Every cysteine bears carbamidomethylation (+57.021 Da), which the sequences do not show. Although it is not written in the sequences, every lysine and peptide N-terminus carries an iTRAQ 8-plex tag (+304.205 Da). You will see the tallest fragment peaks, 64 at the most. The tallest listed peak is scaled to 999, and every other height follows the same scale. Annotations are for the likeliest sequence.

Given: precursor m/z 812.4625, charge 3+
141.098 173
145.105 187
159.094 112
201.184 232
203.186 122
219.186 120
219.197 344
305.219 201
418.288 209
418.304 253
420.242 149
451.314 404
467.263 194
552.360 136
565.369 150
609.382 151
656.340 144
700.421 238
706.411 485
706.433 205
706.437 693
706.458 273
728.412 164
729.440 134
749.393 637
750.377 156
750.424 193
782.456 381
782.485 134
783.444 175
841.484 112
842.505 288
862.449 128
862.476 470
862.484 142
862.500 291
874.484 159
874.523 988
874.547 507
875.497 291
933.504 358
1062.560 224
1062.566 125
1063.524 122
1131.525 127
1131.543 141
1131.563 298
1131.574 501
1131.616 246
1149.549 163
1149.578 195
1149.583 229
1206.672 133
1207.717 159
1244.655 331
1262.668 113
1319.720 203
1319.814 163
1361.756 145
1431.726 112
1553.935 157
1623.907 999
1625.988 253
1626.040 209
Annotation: y1 +K 451.314 | y2 +T 552.360 | y3 +G 609.382 | y4 +P 706.437 | y6 +PA 874.523 | b1 +D 420.242 | b4 +SLE 749.393 | b5 +I 862.484 | b6 +A 933.504 | b7 +E 1062.560 | b8 +S 1149.583 | b9 +L 1262.668 | b10 +V 1361.756 | b8-H2O 1131.574 | b9-H2O 1244.655
Rank 1: DSLEIAESLVSLPAPGTK (99%)
Modified residues: only the fixed ones
Calculated monoisotopic mass: 2434.3780 Da
Precursor mass error: -5.1 ppm
Matched intensity: 32%
Cleavages seen: 13 of 17
Source protein: Eukaryotic translation initiation factor 4G (Ahy_B06g085069, A0A444YTF1)
Position in protein: 852-869
Measured neutral mass: 2434.366 Da
Order not fixed by the main ion series: S2-E4, S11-L12, P13-A14

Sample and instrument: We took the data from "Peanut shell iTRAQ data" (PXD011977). Source species: Arachis hypogaea. Recorded for this sample: run type: fraction series; material: shell; extract: high-pH reversed-phase peptide fraction; itraq channels: mixed treatment conditions. Peptides were produced with trypsin as the protease. Acquired on TripleTOF 5600.